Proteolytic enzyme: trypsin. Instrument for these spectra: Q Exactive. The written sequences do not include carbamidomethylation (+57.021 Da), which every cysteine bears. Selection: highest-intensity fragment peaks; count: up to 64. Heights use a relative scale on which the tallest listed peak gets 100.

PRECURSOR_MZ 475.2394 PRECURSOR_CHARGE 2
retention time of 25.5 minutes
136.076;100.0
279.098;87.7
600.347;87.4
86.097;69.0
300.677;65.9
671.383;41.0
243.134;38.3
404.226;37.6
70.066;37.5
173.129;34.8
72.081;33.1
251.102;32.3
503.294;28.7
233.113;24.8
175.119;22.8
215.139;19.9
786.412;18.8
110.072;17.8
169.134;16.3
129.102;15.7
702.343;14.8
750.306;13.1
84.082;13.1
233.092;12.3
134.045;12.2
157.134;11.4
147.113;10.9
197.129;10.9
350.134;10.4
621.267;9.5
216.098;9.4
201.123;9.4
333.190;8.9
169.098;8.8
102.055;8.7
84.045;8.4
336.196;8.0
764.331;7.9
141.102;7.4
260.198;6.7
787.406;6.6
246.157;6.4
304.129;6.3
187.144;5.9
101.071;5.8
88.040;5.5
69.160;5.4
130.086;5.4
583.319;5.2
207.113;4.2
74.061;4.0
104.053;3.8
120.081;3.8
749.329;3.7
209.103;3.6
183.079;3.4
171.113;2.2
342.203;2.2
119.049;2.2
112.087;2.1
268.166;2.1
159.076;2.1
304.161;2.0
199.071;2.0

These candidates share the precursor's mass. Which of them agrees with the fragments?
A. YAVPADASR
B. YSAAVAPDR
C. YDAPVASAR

(C)
How many b and y ions does each candidate match? 3 for A, 3 for B and 12 for C.

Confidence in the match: 99%
Fragment matches: {"136.076": "immonium Y", "279.098": "b2", "600.347": "y6", "300.677": "y6^2", "671.383": "y7", "404.226": "y4", "70.066": "immonium P", "72.081": "immonium V", "251.102": "a2", "503.294": "y5", "175.119": "y1", "786.412": "y8", "169.134": "int(PV-28)", "197.129": "int(PV)", "350.134": "b3", "333.190": "y3", "169.098": "int(AP)", "336.196": "y7^2", "141.102": "int(AP-28)", "246.157": "y2", "88.040": "immonium D", "583.319": "y6-17", "171.113": "int(VA)", "112.087": "immonium R-17", "268.166": "int(APV)", "159.076": "int(AS)"}